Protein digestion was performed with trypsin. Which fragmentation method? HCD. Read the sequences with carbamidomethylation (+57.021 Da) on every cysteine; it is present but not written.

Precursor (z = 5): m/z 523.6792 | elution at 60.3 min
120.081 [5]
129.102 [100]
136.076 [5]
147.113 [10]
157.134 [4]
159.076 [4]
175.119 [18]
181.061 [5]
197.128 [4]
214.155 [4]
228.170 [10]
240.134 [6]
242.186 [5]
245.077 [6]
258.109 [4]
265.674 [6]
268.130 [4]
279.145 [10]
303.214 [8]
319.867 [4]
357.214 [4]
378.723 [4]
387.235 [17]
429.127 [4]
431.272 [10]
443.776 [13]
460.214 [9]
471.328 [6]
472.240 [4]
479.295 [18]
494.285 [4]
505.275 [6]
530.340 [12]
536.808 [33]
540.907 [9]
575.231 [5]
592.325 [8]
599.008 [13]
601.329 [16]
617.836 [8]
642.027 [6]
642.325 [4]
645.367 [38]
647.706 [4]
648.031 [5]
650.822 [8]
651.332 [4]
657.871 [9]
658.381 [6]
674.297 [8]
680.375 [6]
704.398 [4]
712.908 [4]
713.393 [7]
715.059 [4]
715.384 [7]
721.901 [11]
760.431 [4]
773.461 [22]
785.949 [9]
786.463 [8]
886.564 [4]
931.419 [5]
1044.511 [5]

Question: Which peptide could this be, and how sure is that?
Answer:
1. VKEDSDEQIKQLEDALKDVQKR	98%

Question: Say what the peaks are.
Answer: 175.119 y1+; 303.214 y2+; 431.272 y3+; 530.340 y4+; 265.674 y4++; 645.367 y5+; 773.461 y6+; 387.235 y6++; 443.776 y7++; 479.295 y8++; 319.867 y8+++; 536.808 y9++; 601.329 y10++; 657.871 y11++; 721.901 y12++; 785.949 y13++; 228.170 b2+; 357.214 b3+; 472.240 b4+; 674.297 b6+; 650.822 b11++; 378.723 y6-NH3++; 592.325 y10-H2O++; 713.393 y12-NH3++; 242.186 int(IK); 245.077 int(ED); 258.109 int(EQ)

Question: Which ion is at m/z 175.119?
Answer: It is y1+ at m/z 175.119: the last residue (R), charge 1+.

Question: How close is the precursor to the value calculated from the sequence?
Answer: A theoretical m/z of 523.6795 puts the error at -0.5 ppm.

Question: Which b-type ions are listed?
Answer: b2, b3, b4, b6 and b11.